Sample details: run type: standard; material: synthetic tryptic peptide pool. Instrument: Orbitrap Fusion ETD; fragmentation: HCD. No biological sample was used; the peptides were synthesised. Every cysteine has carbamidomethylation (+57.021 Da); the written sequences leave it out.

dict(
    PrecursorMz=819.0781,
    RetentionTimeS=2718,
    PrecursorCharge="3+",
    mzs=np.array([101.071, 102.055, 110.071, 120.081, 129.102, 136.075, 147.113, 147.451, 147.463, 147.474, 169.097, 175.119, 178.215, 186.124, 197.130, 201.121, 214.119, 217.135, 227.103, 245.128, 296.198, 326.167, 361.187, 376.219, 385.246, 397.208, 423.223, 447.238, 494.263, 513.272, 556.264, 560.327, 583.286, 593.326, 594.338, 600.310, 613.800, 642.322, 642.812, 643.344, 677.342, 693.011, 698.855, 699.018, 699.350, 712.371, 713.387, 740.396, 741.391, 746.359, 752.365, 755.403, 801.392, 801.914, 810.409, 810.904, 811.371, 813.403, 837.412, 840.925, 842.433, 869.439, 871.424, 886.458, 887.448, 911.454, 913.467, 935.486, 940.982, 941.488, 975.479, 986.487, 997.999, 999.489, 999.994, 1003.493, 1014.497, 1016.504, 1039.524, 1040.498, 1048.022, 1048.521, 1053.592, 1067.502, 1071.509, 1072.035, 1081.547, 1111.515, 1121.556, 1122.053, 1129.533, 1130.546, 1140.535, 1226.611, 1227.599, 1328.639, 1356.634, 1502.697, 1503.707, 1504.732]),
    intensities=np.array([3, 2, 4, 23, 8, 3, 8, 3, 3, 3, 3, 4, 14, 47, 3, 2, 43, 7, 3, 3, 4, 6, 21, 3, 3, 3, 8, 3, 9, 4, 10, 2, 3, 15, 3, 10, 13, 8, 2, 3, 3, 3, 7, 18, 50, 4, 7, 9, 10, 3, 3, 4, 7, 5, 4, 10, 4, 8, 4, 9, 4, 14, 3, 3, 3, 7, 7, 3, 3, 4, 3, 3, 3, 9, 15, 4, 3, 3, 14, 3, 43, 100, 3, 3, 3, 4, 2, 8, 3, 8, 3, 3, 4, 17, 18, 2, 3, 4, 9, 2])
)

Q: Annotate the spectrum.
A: y1 (147.113); y3 (376.219); y4 (513.272); y5 (600.310); y6 (713.387); y7 (842.433); y8 (913.467); y10 (1129.533); y11 (1226.611); y11(2+) (613.800); y13 (1502.697); y14(2+) (801.392); y16(2+) (886.458); y18(2+) (999.489); y19(2+) (1048.022); y19(3+) (699.018); y20(2+) (1121.556); b2 (214.119); b3 (361.187); b19(2+) (1040.498); y1-H2O (129.102); y5-NH3 (583.286); y10-H2O (1111.515); y10-H2O(2+) (556.264); y19-NH3(2+) (1039.524); b8-NH3 (837.412); b9-H2O (935.486); a2 (186.124); precursor-NH3(3+) (813.403); int. PEV (326.167); int. PEVA (397.208); int. PPEV (423.223); int. PPEVA (494.263); int. PPEVAV (593.326); int. PEVAVF (643.344); Imm-Q (101.071); Imm-E (102.055); Imm-H (110.071); Imm-F (120.081); int. PPEVAV isotope (594.338); y18(2+) isotope (999.994); y19(2+) isotope (1048.521); y20(2+) isotope (1122.053); y10 isotope (1130.546); y11 isotope (1227.599)

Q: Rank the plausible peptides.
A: {"NVFPPEVAVFEPSEAEISHTQK": "very strong, 99%"}